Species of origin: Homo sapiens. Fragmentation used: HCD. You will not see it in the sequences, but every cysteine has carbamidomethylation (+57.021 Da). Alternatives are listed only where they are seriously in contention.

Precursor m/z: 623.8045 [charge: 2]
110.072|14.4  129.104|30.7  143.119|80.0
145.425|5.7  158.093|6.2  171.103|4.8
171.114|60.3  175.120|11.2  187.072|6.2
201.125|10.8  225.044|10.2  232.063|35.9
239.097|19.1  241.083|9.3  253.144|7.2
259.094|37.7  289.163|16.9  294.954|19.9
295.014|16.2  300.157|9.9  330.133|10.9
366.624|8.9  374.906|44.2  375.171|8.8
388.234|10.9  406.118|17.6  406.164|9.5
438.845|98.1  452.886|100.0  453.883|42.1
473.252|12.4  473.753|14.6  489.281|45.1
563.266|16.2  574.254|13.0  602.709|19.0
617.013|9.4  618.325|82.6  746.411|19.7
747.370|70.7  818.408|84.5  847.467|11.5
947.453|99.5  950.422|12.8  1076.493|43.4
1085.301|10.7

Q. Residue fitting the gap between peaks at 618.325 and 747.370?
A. For a gap of 129.045, the match is glutamate (E), with residue mass 129.043.

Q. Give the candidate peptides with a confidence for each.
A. GLEEAEETVNR
Match confidence: 0.99

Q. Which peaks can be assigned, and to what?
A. 175.120 [y1] | 289.163 [y2] | 388.234 [y3] | 489.281 [y4] | 618.325 [y5] | 747.370 [y6] | 818.408 [y7] | 947.453 [y8] | 1076.493 [y9] | 171.114 [b2] | 300.157 [b3] | 158.093 [y1-NH3] | 143.119 [a2] | 201.125 [TV internal] | 241.083 [EE-H2O internal] | 259.094 [EE internal] | 330.133 [EEA internal]

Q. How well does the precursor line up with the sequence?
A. Calc. m/z 623.7991, error +8.6 ppm.